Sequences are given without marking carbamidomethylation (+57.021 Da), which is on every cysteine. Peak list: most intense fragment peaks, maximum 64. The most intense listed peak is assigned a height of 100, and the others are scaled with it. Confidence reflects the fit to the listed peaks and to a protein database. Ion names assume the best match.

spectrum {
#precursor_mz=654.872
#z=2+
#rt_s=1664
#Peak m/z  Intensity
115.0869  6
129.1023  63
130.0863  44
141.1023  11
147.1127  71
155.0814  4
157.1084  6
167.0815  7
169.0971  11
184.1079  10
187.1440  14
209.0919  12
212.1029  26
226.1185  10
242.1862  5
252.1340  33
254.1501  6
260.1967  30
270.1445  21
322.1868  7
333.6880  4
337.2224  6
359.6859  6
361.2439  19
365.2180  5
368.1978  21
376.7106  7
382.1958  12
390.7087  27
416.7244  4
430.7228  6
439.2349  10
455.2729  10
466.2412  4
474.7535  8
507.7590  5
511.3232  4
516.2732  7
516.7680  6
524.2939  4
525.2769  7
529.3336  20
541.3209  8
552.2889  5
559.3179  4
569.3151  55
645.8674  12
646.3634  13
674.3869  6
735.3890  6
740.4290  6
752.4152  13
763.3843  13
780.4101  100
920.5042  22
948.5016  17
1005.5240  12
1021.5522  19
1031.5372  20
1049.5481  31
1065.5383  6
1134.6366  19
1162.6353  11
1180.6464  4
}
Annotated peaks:
y1: 147.1127
y2: 260.1967
y3: 361.2439
y5: 529.3336
y7: 740.4290
b4: 455.2729
b5: 569.3151
b6^2+: 333.6880
b7: 780.4101
b7^2+: 390.7087
b8^2+: 439.2349
b9: 948.5016
b9^2+: 474.7535
b10: 1049.5481
b10^2+: 525.2769
b11: 1162.6353
y1-18: 129.1023
y1-17: 130.0863
y2-18: 242.1862
y5-18: 511.3232
b5-17: 552.2889
b7-17: 763.3843
b7-17^2+: 382.1958
b8-17^2+: 430.7228
b9-17^2+: 466.2412
b10-18: 1031.5372
b10-18^2+: 516.2732
b10-17^2+: 516.7680
a5: 541.3209
a7: 752.4152
a9: 920.5042
a10: 1021.5522
a11: 1134.6366
precursor-18^2+: 645.8674
precursor-17^2+: 646.3634
internal PA-28: 141.1023
internal PA: 169.0971
internal NP-28: 184.1079
internal NP: 212.1029
internal PAT-18: 252.1340
internal PAT: 270.1445
Sequence: RIGQNPNPATIK
Certainty: firm, 99%
Mods: none
Molecular formula: C56H97N19O17
Calculated mass: 1307.7310 Da
Explained intensity: 83%
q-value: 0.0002
Order not fixed by the main ion series: R1-Q4

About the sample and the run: In terms of species, the sample is from Synechococcus elongatus PCC 7942 = FACHB-805. Conditions of this sample: strain: PCC 7942; material: isolated thylakoid membranes; genotype: wild type; medium: BG11; treatment: growth light (40 µmol photons m-2 s-1); time: 14 days. Proteolysis was carried out with trypsin. Measurements were performed with Q Exactive as the instrument.